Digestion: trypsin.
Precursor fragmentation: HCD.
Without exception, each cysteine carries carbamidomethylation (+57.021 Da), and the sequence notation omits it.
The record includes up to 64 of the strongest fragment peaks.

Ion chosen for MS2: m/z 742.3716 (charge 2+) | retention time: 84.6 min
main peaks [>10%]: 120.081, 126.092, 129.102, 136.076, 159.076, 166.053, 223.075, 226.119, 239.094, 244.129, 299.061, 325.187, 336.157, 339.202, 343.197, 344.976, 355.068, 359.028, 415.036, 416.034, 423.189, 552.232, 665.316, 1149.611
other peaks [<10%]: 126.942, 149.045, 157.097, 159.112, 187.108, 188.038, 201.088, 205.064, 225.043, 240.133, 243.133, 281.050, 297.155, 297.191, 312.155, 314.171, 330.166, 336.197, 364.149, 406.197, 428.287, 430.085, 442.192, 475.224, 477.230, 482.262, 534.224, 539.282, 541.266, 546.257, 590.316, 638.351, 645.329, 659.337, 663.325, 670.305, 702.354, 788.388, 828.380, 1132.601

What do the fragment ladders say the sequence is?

The 2+ precursor at m/z 742.3716 corresponds to a neutral mass of 1482.729 Da.

y series, C-terminal end first, starting from the mass of water plus a proton (19.018):
y1 166.053: +147.035 = M(+15.99)
y2 223.075: +57.022 = G
y3 336.157: +113.082 = L/I
y4 423.189: +87.032 = S
y5 552.232: +129.043 = E
y6 665.316: +113.084 = L/I
y7 828.380: +163.064 = Y
End of the y ladder to MH+: 655.36 = a stretch that the mass alone does not identify

The b series goes from the N-terminus, and its starting value is a proton (1.007):
b 157.097: +156.090 = perhaps R, or G + V (order unknown)
b 244.129: +87.032 = S
b 343.197: +99.068 = V

Joining the ladders at b 343.197 and y 828.380: 313.17 = a stretch that the mass alone does not identify

That gives (156.090 Da)SV(313.17 Da)YLESLGM(ox); these steps do not settle the rest. L is written for L/I.

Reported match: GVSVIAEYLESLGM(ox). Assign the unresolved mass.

156.090 = GV (calculated 156.090)
313.17 = IAE (calculated 313.164)
The peptide's calculated mass is 1482.728 Da.

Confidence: 0.99
Ion assignments:
- 223.075: y2
- 166.053: y1
- 325.187: b4-H2O
- 159.076: y2-CH4SO
- 226.119: b3-H2O
- 129.102: a2
- 423.189: y4
- 244.129: b3
- 336.157: y3
- 343.197: b4
- 552.232: y5
- 665.316: y6
- 136.076: imm. Y
- 159.112: VS-CO internal
- 157.097: b2
- 205.064: y2-H2O
- 312.155: LES-H2O internal
- 243.133: LE internal
- 828.380: y7
- 364.149: AEY internal
- 187.108: VS internal
- 477.230: IAEY internal
- 201.088: AE internal
- 330.166: LES internal
- 314.171: IAE internal
- 406.197: EYL internal
- 534.224: y5-H2O
- 638.351: b7-H2O